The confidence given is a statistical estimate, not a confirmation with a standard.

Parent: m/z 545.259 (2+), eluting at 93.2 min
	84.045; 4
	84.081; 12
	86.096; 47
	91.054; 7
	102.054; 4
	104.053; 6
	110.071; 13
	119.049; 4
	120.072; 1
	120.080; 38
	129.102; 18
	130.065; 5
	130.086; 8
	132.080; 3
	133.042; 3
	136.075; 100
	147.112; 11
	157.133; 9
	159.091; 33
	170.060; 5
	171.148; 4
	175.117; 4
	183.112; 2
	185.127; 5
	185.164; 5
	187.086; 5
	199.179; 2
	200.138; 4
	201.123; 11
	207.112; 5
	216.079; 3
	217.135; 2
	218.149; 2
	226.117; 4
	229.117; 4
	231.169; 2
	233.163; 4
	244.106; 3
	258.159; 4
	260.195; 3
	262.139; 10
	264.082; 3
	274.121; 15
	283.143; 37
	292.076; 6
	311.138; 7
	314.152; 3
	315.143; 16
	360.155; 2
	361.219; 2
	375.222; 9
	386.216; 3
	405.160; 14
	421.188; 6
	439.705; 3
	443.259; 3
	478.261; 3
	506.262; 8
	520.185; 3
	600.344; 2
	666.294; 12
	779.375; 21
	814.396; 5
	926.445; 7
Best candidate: YFLC(+57.02)MLDK (99%)
Modifications: carbamidomethylation on C4
Formula: C50H76N10O13S2
Calculated monoisotopic mass: 1088.5035 Da
Bonds covered: 7 of 7
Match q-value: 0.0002
Residues whose order the peaks leave open: none
Peak annotations: 84.081 [K-NH3 immonium], 86.096 [L/I immonium], 104.053 [M immonium], 120.080 [F immonium], 129.102 [y1-H2O], 130.086 [y1-NH3], 133.042 [C(cam) immonium], 136.075 [Y immonium], 147.112 [y1], 201.123 [int. LD-CO], 229.117 [int. LD], 262.139 [y2], 264.082 [int. C(+57.02)M-CO], 274.121 [int. LC(+57.02)], 283.143 [a2], 292.076 [int. C(+57.02)M], 311.138 [b2], 360.155 [int. MLD], 375.222 [y3], 405.160 [int. LC(+57.02)M], 421.188 [int. FLC(+57.02)], 506.262 [y4], 520.185 [int. C(+57.02)MLD], 666.294 [y5], 779.375 [y6], 926.445 [y7]

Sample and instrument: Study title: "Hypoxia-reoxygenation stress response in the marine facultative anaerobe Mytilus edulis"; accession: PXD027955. Source species: Mytilus edulis. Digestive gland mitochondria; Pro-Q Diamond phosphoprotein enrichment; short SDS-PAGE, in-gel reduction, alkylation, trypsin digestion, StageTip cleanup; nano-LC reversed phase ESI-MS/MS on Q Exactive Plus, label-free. Experimental condition: material: digestive gland mitochondria; extract: phosphoprotein enrichment; treatment: hypoxia-reoxygenation (10 min anoxia, 15 min reoxygenation). Proteins were digested with trypsin.